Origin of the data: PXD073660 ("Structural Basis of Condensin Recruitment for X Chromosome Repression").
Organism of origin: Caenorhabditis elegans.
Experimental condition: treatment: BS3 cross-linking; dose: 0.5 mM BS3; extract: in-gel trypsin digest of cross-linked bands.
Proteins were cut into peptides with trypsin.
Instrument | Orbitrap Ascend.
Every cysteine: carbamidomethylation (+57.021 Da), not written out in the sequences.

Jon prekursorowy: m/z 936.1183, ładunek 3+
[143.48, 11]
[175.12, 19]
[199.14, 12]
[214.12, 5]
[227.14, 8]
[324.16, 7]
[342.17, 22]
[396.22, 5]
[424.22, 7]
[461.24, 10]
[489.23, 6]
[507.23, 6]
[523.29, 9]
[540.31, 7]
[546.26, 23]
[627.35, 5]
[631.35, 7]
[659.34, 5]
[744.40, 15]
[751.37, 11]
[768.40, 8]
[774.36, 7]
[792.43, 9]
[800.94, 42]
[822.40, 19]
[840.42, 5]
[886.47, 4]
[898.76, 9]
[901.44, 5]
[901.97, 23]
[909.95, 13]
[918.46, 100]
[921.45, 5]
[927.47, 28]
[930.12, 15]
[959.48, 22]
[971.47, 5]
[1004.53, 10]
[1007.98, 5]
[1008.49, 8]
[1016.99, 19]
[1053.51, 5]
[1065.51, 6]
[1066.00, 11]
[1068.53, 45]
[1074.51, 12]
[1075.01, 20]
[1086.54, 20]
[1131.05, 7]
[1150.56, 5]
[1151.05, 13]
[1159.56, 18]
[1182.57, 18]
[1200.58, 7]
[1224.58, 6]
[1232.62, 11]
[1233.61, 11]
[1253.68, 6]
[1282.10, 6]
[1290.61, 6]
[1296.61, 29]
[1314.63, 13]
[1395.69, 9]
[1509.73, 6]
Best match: (+26.02)-LSDFGLDDDSDLPEFNRFPPATRR
Conf.: 0.90
Modified residues: an acetaldehyde adduct on the N-terminus | Bonds covered: 12 of 23 | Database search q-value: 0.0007 | Source protein: Chromosome condensation protein dpy-27 (dpy-27, P48996) | Order not fixed by the main ion series: L1-S2, S10-D11, P13-E14, F15-R23
Explained peaks: 175.12 -> y1+; 199.14 -> a2+; 227.14 -> b2+; 324.16 -> b3-H2O+; 342.17 -> b3+; 461.24 -> a4+; 489.23 -> b4+; 546.26 -> b5+; 631.35 -> y10++; 659.34 -> b6+; 744.40 -> y12++; 774.36 -> b7+; 792.43 -> y13-NH3++; 800.94 -> y13++; 822.40 -> y21+++; 901.97 -> y15++; 930.12 -> parent-H2O+++; 959.48 -> y16++; 1007.98 -> y17-H2O++; 1008.49 -> y17-NH3++; 1016.99 -> y17++; 1065.51 -> y18-H2O++; 1066.00 -> y18-NH3++; 1074.51 -> y18++; 1075.01 -> y18++ iso1; 1131.05 -> y19++; 1150.56 -> y20-H2O++; 1151.05 -> y20-NH3++; 1159.56 -> y20++; 1224.58 -> y21-NH3++; 1282.10 -> y22-NH3++; 1290.61 -> y22++